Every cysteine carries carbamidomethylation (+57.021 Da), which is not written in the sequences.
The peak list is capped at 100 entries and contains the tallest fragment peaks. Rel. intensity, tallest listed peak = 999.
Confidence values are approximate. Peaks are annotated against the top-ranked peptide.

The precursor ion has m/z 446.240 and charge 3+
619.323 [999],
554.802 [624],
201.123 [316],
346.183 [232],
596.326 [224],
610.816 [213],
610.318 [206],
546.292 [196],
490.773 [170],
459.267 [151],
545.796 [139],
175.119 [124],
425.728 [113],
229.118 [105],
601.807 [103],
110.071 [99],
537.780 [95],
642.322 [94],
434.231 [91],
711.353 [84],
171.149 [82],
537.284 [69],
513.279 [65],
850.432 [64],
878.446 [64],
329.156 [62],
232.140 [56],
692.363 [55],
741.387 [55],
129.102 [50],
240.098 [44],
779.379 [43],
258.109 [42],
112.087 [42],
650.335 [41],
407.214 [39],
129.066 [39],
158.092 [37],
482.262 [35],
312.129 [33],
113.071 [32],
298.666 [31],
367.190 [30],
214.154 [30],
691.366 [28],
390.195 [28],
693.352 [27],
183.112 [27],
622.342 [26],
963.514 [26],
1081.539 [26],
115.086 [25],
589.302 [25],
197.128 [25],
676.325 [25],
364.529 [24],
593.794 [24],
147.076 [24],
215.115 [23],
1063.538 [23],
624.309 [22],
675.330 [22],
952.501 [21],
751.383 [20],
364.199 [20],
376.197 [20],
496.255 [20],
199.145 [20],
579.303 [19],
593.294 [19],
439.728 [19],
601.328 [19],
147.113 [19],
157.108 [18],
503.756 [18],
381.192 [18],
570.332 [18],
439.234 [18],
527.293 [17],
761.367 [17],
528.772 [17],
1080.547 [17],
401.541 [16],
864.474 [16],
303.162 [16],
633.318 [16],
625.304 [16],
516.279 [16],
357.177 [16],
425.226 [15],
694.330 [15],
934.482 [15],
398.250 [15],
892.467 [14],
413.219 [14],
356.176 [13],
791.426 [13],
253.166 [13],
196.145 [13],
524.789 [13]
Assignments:
y1: 175.119
y2: 232.140
y3: 346.183
y4: 459.267
y5: 596.326
y5^2: 298.666
y6: 711.353
y6^2: 356.176
y7^2: 434.231
y8^2: 490.773
y9^2: 554.802
y10^2: 619.323
y10^3: 413.219
b2: 229.118
b3: 357.177
b6: 741.387
b7: 878.446
b7^2: 439.728
y1-H2O: 157.108
y1-NH3: 158.092
y2-NH3: 215.115
y3-NH3: 329.156
y5-NH3: 579.303
y6-NH3: 694.330
y7-NH3: 850.432
y7-H2O^2: 425.226
y8-NH3: 963.514
y8-NH3^2: 482.262
y9-H2O^2: 545.796
y9-NH3^2: 546.292
y10-H2O^2: 610.318
y10-NH3^2: 610.816
a2: 201.123
int EQ-H2O: 240.098
int EQ: 258.109
int QIR: 398.250
int QIRD: 513.279
int EQIR: 527.293
immonium H: 110.071
immonium R-NH3: 112.087
Candidate: VEQIRDHINGR 0.99
Modifications: none; Monoisotopic mass: 1335.7007 Da; Protein: Laminin subunit beta-3 (LAMB3, Q13751)

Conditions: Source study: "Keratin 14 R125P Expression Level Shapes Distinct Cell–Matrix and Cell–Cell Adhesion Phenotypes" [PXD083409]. Sample origin: Homo sapiens. The study asks how the expression level of the dominant keratin 14 R125P mutation, which causes epidermolysis bullosa simplex, reshapes the adhesome and matrisome. Integrin adhesion complexes were isolated from isogenic human keratinocyte lines expressing defined ratios of wild-type and mutant K14 and quantified by label-free spectral-count proteomics. Sample details: material: integrin adhesion complexes from keratinocytes; time: 72 h culture; extract: DTBP-crosslinked integrin adhesion complex isolation, in-gel trypsin digestion. Digest: trypsin. Measured on Q Exactive HF.